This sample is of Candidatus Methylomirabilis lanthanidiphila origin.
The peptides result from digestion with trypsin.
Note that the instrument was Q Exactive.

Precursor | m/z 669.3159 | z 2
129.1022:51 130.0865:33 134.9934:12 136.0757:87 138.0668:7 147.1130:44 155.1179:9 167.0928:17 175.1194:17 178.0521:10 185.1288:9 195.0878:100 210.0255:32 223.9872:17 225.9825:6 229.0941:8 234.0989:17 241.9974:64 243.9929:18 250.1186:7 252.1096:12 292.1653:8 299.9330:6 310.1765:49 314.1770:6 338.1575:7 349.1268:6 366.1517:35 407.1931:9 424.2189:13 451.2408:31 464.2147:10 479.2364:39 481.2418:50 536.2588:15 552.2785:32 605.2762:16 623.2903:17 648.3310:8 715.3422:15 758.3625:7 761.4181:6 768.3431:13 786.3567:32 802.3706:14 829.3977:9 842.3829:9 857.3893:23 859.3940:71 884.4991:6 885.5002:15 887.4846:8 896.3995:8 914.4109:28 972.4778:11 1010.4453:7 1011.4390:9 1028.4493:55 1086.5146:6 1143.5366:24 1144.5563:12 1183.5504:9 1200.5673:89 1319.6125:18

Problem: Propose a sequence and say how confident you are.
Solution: HGGNIGSFSGNYK, confident, 99%

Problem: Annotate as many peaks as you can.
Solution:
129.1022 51 y1-H2O
130.0865 33 y1-NH3
134.9934 12 ?
136.0757 87 imm Y
138.0668 7 ?
147.1130 44 y1
155.1179 9 ?
167.0928 17 a2
175.1194 17 ?
178.0521 10 ?
185.1288 9 ?
195.0878 100 b2
210.0255 32 ?
223.9872 17 ?
225.9825 6 ?
229.0941 8 internal GGN
234.0989 17 b3-H2O
241.9974 64 ?
243.9929 18 ?
250.1186 7 ?
252.1096 12 b3
292.1653 8 y2-H2O
299.9330 6 ?
310.1765 49 y2
314.1770 6 ?
338.1575 7 a4
349.1268 6 b4-NH3
366.1517 35 b4
407.1931 9 y3-NH3
424.2189 13 y3
451.2408 31 a5
464.2147 10 y4-NH3
479.2364 39 b5
481.2418 50 y4
536.2588 15 b6
552.2785 32 ?
605.2762 16 b7-H2O
623.2903 17 b7
648.3310 8 ?
715.3422 15 y6
758.3625 7 ?
761.4181 6 ?
768.3431 13 ?
786.3567 32 ?
802.3706 14 y7
829.3977 9 a9
842.3829 9 ?
857.3893 23 b9
859.3940 71 y8
884.4991 6 ?
885.5002 15 ?
887.4846 8 ?
896.3995 8 b10-H2O
914.4109 28 b10
972.4778 11 y9
1010.4453 7 b11-H2O
1011.4390 9 ?
1028.4493 55 b11
1086.5146 6 y10
1143.5366 24 y11
1144.5563 12 ?
1183.5504 9 ?
1200.5673 89 y12
1319.6125 18 ?

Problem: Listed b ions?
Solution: b2, b3, b4, b5, b6, b7, b9, b10 and b11.

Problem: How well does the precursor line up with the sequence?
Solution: Error +0.9 ppm vs. calculated m/z 669.3153.

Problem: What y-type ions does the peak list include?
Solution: y1, y2, y3, y4, y6, y7, y8, y9, y10, y11 and y12.